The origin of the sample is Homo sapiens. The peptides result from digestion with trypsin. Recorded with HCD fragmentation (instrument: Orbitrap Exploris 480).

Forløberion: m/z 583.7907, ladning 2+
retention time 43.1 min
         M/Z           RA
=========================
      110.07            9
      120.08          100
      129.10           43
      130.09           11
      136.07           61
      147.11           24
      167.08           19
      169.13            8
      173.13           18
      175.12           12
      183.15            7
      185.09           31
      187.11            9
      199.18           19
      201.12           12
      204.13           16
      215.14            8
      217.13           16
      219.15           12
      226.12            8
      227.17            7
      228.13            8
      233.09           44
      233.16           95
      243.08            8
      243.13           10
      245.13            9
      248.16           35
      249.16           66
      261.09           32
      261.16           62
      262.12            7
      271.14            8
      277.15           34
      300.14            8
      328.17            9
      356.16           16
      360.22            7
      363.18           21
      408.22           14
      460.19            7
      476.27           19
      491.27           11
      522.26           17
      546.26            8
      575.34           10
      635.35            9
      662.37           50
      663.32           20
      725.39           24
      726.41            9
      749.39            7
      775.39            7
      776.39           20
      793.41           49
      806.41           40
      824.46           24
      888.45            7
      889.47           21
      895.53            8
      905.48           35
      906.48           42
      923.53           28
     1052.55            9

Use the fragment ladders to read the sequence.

From precursor m/z 583.7907 and charge 2+, the neutral mass comes to 1165.567 Da.

With water plus a proton (19.018) as the starting point, the y ladder from the C-terminus reads:
y1 147.11: +128.09 = K
y2 248.16: +101.05 = T
y3 363.18: +115.02 = D
y4 476.27: +113.09 = L/I
y5 575.34: +99.07 = V
y6 662.37: +87.03 = S
y7 793.41: +131.04 = M
y8 906.48: +113.07 = L/I
Gap between the last y ion and the whole peptide (MH+): 260.09 = tentatively E + M, order unknown

What the steps support is [gap 260.09]LMSVLDTK; they leave the rest open. Mass does not tell L from I, so L stands for either.

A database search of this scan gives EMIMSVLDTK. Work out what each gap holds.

260.09 = EM (calculated 260.083)
Its calculated mass is 1165.572 Da, and the precursor gives 1165.567.

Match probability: 0.99
Assigned peaks: 147.11 = y1, 248.16 = y2, 363.18 = y3, 476.27 = y4, 575.34 = y5, 662.37 = y6, 793.41 = y7, 906.48 = y8, 261.09 = b2, 129.10 = y1-H2O, 130.09 = y1-NH3, 775.39 = y7-H2O, 243.08 = b2-H2O, 356.16 = b3-H2O, 233.09 = a2